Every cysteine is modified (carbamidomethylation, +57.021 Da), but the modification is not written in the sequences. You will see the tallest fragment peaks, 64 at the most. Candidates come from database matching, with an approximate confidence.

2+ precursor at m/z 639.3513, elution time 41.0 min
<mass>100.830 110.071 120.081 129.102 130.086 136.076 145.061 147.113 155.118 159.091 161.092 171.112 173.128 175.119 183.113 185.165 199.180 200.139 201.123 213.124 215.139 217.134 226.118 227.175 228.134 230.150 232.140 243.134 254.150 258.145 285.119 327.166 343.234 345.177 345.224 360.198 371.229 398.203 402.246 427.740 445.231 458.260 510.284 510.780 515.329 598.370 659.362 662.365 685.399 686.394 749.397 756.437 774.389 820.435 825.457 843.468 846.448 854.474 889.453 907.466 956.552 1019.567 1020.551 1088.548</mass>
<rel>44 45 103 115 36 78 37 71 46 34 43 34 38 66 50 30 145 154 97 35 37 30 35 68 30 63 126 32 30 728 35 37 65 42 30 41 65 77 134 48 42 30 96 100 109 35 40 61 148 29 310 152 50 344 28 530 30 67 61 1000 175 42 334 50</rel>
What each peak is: 145.06: b2, 171.11: GI internal, 173.13: IS-CO internal, 175.12: y1, 183.11: IS-H2O internal, 199.18: II-CO internal, 201.12: IS internal, 227.18: II internal, 228.13: GLG internal, 230.15: a3, 232.14: y2, 258.15: b3, 343.23: a4, 345.22: y3, 371.23: b4, 402.25: y4, 445.23: y9-H2O^2+, 458.26: b5, 510.78: y10^2+, 515.33: y5, 598.37: y6-CH4SO, 662.37: y6, 685.40: y7-CH4SO, 749.40: y7, 756.44: y8-CH4SO, 820.44: y8, 843.47: y9-CH4SO, 889.45: y9-H2O, 907.47: y9, 956.55: y10-CH4SO, 1020.55: y10
Proposed sequence: SGIISASM(ox)LGLGR
Assignment confidence: fairly high, 90%
PTMs: oxidation on M8
Molecular formula: C53H96N16O18S
Calculated monoisotopic mass: 1276.6809 Da
Error: +5.6 ppm
From protein: Phosphate transport system permease protein (pstC, A0A126Y4K5)
Location: 255-267
Protein's organism: Streptomyces albidoflavus
Order taken from the database: S1-G2

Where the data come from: Digest: trypsin. The fragmentation method was HCD, and the measurements were made on Orbitrap Exploris 480.